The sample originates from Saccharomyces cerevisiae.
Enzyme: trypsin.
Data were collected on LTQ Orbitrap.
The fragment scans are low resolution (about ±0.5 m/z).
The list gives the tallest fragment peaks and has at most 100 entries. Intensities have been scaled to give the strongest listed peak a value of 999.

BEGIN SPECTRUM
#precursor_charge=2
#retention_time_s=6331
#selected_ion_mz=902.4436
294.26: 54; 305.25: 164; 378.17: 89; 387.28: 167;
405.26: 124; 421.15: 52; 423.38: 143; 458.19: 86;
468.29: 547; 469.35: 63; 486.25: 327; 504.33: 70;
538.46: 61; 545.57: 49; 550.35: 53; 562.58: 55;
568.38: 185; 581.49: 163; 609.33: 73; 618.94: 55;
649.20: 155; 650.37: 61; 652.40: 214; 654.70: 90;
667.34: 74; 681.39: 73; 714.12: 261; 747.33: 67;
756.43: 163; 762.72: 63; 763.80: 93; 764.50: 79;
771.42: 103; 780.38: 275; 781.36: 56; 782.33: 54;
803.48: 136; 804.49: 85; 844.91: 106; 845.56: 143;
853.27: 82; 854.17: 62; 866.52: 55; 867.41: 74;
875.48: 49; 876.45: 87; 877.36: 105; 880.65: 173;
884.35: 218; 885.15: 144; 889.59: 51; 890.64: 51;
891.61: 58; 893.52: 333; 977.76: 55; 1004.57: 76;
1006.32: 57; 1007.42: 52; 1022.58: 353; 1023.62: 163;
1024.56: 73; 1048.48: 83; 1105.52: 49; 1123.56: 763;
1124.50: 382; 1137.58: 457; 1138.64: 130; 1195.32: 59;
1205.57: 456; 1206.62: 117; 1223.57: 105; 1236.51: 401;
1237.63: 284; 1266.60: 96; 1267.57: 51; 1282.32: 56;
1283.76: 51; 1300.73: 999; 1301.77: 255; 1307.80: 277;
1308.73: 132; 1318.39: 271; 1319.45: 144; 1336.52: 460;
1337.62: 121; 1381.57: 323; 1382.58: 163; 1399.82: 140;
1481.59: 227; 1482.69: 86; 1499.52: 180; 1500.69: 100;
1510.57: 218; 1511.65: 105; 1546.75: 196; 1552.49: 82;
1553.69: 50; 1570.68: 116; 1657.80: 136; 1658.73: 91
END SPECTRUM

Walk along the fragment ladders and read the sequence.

At charge 2+, a precursor m/z of 902.4436 gives a neutral mass of 1802.873 Da.

Here is the y series, read from the C-terminus and starting from water plus a proton (19.018):
y ion 305.25: +286.23 = a stretch that the mass alone does not identify
y ion 468.29: +163.04 = Y
y ion 652.40: +184.11 = a gap that could be A + L/I, or P + S
y ion 780.38: +127.98 = K/Q
y ion 1022.58: +242.20 = a gap that could be E + L/I, or K/Q + N
y ion 1137.58: +115.00 = D
y ion 1300.73: +163.15 = Y
y ion 1399.82: +99.09 = V
y ion 1546.75: +146.93 = F
From the last y ion to the intact peptide (MH+): 257.13 = a gap that could be A + W, or C(+57.02) + P, or E + K/Q, or R + T

The b ions, taken from the N-terminus, build up from a proton (1.007):
b ion 405.26: +404.25 = a stretch that the mass alone does not identify
b ion 504.33: +99.07 = V
b ion 667.34: +163.01 = Y
b ion 782.33: +114.99 = D
b ion 1223.57: +441.24 = a stretch that the mass alone does not identify
b ion 1336.52: +112.95 = L/I
b ion 1570.68: +234.16 = a gap that could be A + Y, or F + S, or H + P, or M(+15.99) + S
b ion 1657.80: +87.12 = S
The last b ion falls 128.07 short of MH+ minus water, which corresponds to K/Q

Joining the ladders at b 1223.57 and y 652.40: 71.08 = A
Joining the ladders at b 1570.68 and y 305.25: 71.04 = A

Reading, N- to C-terminus: <gap 257.13>FVYD<gap 242.20>(K/Q)ALYAS(K/Q) (unresolved stretches are given as masses). Each L may be isoleucine.

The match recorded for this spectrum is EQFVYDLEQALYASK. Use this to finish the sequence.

257.13 = EQ (calculated 257.101)
242.20 = LE (calculated 242.127)
The peptide's calculated mass is 1802.873 Da.

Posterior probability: 0.99
Peak labels: y11 = 1300.73, y4 = 468.29, b11 = 1336.52, y10 = 1137.58, b10-H2O = 1205.57, y9 = 1022.58, prec-H2O(2+) = 893.52, b4-H2O = 486.25, y7 = 780.38, y11 iso1 = 1301.77, y6 = 652.40, y13 = 1546.75, b3-H2O = 387.28, y3 = 305.25, y9 iso1 = 1023.62, b5-H2O = 649.20, y12 = 1399.82, b14 = 1657.80, y10 iso1 = 1138.64, b3 = 405.26, b11 iso1 = 1337.62, b10-H2O iso1 = 1206.62, b13 = 1570.68, b10 = 1223.57, b7-H2O = 877.36, b14 iso1 = 1658.73, y9-H2O = 1004.57, b5 = 667.34, a7 = 867.41, b4 = 504.33, y4 iso1 = 469.35, b8-H2O = 1006.32, y7 iso1 = 781.36, b6 = 782.33, y11-NH3 = 1283.76